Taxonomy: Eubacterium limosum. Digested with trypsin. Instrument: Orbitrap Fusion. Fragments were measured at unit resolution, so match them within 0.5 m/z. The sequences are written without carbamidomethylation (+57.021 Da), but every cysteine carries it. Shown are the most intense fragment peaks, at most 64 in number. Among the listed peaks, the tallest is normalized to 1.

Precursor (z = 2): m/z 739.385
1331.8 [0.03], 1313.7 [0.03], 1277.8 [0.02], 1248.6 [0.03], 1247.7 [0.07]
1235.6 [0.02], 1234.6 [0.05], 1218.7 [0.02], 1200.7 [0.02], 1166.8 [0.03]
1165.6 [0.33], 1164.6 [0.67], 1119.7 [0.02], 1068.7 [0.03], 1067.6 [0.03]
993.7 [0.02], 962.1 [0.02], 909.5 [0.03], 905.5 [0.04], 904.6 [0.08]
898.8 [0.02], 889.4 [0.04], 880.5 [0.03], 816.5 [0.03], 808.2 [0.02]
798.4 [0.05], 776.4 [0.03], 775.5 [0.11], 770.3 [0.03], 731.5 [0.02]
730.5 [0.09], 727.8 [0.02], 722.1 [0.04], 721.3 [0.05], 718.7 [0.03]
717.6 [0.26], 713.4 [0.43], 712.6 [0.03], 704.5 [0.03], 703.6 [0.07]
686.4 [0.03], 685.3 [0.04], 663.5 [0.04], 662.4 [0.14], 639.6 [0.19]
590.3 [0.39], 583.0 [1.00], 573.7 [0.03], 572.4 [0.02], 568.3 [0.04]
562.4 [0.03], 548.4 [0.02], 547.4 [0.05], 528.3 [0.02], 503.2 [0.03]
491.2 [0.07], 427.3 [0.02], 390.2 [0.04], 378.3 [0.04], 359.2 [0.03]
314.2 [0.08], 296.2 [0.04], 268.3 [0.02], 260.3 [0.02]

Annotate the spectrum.
260.3 is y2; 359.2 is y3; 547.4 is y5; 662.4 is y6; 775.5 is y7; 904.6 is y8; 1067.6 is y9; 1164.6 is y10; 583.0 is y10++; 1277.8 is y11; 639.6 is y11++; 314.2 is b3; 816.5 is b7; 1119.7 is b10; 1218.7 is b11; 296.2 is b3-H2O; 685.3 is b6-H2O; 798.4 is b7-H2O; 1200.7 is b11-H2O; 1313.7 is b12-H2O; 730.5 is p-H2O++; 548.4 is y5 M+1; 663.5 is y6 M+1; 776.4 is y7 M+1; 905.5 is y8 M+1; 1068.7 is y9 M+1; 1165.6 is y10 M+1

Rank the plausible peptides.
EALPYEIDGMVIK, 0.99